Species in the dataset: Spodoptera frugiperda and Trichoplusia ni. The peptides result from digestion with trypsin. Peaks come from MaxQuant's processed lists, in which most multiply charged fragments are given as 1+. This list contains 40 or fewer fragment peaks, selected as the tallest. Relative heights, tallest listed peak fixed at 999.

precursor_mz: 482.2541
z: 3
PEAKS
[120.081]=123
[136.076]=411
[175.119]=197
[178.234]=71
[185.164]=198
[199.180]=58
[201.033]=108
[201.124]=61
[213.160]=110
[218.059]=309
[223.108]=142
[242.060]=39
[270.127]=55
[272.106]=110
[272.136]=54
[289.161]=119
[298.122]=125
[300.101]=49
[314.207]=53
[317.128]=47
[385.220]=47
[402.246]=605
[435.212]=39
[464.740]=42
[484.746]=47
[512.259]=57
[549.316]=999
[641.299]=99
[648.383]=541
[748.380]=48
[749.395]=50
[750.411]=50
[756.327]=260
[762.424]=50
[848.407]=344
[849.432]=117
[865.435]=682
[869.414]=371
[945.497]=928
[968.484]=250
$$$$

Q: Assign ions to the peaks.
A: Imm-Y 136.08; y1 175.12; a2 223.11; internal SII 314.21; y7 2+ 435.21; y8 2+ 484.75; y4 512.26; y5 641.30; y6 756.33; y7 869.41; y8 968.48

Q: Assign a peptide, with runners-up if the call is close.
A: YSIIVLDEAHER
Confidence: 99%

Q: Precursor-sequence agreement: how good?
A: Since the calculated m/z is 482.2525, the error works out to +3.2 ppm.

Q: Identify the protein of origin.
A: RNA helicase (LOC113501367, A0A7E5WDN9, Trichoplusia ni), residues 192 to 203.